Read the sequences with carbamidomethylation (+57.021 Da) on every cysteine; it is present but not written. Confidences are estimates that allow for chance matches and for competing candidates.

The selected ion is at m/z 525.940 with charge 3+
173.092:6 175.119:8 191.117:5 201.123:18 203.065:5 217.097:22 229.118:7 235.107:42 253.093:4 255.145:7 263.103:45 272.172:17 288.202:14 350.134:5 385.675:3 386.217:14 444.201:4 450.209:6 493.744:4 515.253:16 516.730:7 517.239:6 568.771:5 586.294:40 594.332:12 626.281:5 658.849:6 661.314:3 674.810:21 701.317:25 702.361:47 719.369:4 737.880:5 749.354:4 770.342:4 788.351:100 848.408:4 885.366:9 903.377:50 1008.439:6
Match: TASEATRPATSTLNR (85%)
PTMs: none; Formula: C63H110N22O25; Monoisotopic mass: 1574.8012 Da; Matched intensity: 14%; Measured neutral mass: 1574.798 Da; Specificity: one end was not made by the enzyme; Residues the ladder does not order: A5-T10, S11-N14
Fragment matches: 702.36 = y13^2+, 594.33 = y11^2+, 175.12 = y1, 658.85 = y12^2+, 173.09 = b2, 737.88 = y14^2+, 493.74 = b10^2+

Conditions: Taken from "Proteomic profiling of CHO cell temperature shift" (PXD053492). Sample: Cricetulus griseus. Experimental condition: strain: CHO-K1 (monoclonal antibody producing); material: cells; medium: SFM-II; treatment: 37 °C (no shift). The proteins were cleaved with trypsin. Instrument: Orbitrap Eclipse; fragmentation: HCD.